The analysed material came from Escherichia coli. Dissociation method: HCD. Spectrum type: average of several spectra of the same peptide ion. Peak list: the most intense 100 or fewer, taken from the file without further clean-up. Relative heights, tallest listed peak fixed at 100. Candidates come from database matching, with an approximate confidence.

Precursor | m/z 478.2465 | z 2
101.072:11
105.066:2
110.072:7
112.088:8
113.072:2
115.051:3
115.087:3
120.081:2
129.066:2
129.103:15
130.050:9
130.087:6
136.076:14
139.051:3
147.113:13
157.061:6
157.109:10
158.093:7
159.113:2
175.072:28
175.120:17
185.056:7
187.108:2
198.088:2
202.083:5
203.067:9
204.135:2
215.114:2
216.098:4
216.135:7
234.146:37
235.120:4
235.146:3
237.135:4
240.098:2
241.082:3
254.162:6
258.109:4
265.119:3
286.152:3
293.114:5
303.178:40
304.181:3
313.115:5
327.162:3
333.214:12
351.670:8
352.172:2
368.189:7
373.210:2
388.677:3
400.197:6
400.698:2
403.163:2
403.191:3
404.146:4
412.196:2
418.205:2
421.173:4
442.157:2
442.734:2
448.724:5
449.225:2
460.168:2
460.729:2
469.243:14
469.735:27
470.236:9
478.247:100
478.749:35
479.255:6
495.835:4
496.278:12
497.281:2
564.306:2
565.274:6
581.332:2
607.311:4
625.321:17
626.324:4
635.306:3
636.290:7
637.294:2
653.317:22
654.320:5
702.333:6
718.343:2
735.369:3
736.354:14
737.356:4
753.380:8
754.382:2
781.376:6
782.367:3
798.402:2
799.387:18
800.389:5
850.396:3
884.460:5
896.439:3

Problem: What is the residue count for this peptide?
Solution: Number of residues: 8.

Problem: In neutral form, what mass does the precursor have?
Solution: By the relation M = (m/z − 1.00728) × 2, M is 954.478 Da.

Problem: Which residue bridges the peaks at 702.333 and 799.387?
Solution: The gap equals 97.054 and corresponds to proline (P), which has a residue mass of 97.053.

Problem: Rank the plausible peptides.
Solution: RPHFDAGR
Confidence in the match: high
Runners-up: nothing close

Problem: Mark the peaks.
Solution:
* 110.072 = imm. H
* 112.088 = imm. R-NH3
* 120.081 = imm. F
* 157.109 = y1-H2O
* 158.093 = y1-NH3
* 175.120 = y1
* 215.114 = y2-NH3
* 237.135 = b2-NH3
* 254.162 = b2
* 286.152 = y3-NH3
* 303.178 = y3
* 304.181 = y3 M+1
* 327.162 = b5(2+)
* 351.670 = y6(2+)
* 352.172 = y6(2+) M+1
* 373.210 = b3-H2O
* 400.197 = y7(2+)
* 400.698 = y7(2+) M+1
* 418.205 = y4
* 469.243 = p-H2O(2+)
* 469.735 = p-NH3(2+)
* 470.236 = p-NH3(2+) M+1
* 478.247 = p(2+)
* 478.749 = p(2+) M+1
* 479.255 = p(2+) M+2
* 565.274 = y5
* 625.321 = a5
* 626.324 = a5 M+1
* 635.306 = b5-H2O
* 636.290 = b5-NH3
* 637.294 = b5-NH3 M+1
* 653.317 = b5
* 654.320 = b5 M+1
* 702.333 = y6
* 753.380 = a7
* 754.382 = a7 M+1
* 781.376 = b7
* 782.367 = y7-NH3
* 799.387 = y7
* 800.389 = y7 M+1